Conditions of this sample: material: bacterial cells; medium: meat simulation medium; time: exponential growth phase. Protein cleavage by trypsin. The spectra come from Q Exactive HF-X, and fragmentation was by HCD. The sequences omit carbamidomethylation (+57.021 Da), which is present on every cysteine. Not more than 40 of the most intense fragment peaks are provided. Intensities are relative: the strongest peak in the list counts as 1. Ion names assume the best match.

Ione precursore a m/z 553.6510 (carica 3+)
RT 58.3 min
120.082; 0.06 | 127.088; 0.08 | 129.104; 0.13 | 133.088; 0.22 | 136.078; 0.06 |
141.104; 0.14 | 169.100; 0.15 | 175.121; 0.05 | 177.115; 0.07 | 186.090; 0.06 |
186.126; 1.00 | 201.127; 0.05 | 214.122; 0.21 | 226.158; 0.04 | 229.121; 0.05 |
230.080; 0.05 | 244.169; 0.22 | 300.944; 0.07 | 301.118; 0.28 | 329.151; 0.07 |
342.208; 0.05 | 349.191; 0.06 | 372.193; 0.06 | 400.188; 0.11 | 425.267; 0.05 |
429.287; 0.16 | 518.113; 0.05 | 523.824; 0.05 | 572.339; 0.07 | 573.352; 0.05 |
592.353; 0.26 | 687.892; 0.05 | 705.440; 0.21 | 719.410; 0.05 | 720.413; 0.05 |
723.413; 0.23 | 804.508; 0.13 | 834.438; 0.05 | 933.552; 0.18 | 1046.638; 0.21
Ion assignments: y1-H2O 129.104, imm Y 136.078, internal-AN 186.090, a2 186.126, internal-EV-CO 201.127, b2 214.122, y2-H2O 226.158, internal-EV 229.121, internal-ND 230.080, y2 244.169, internal-AND 301.118, internal-NDV 329.151, internal-VLE 342.208, internal-YGK 349.191, internal-VAND 400.188, y4 429.287, y9(2+) 523.824, y10(2+) 573.352, y5 592.353, y12(2+) 687.892, y6 705.440, y13(2+) 723.413, y7 804.508, y8 933.552, y9 1046.638
Top candidate: NVANDVLEVLYGKPK (confidence 99%)
Mods: none; Chemical formula: C75H123N19O23; Monoisotopic mass: 1657.9039 Da; Precursor error: +16.4 ppm; Share of listed intensity explained: 76%; Backbone bonds with an ion: 10 of 14; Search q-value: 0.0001; Taxon: Carnobacterium maltaromaticum; Neutral mass: 1657.931 Da; Residues the ladder does not order: N1-V2, N4-D5, G12-K13, P14-K15